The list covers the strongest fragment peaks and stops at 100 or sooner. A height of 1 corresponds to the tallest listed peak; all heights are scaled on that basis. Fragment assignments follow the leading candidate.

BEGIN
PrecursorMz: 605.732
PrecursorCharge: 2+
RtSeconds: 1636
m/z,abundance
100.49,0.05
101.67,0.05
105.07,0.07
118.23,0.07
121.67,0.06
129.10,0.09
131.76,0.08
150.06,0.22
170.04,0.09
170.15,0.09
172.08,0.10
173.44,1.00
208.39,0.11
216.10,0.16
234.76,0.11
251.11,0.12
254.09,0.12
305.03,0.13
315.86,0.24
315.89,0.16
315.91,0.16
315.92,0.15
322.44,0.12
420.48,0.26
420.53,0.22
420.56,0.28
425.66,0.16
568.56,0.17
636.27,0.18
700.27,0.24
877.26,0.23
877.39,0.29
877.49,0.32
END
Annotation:
150.06 y1
216.10 b2
251.11 y2
636.27 b6-CH4SO
700.27 b6
Hits:
1. SQM[Oxidation]EHAMETM, high
Molecular formula: C46H75N13O19S3; Theoretical neutral mass: 1209.4464 Da; Matched intensity: 16%; Backbone bonds with an ion: 4 of 9; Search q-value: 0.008; Protein match: Protein S100-A10 (S100A10, P60903); Protein's organism: Homo sapiens; Precursor neutral mass: 1209.449 Da; Residues the ladder does not order: S1-Q2, M3-A6, M7-E8

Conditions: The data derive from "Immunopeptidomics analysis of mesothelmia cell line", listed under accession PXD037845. The sample comes from Homo sapiens. The spectra come from peptides that were not subjected to protease digestion. Source instrument: Orbitrap Fusion.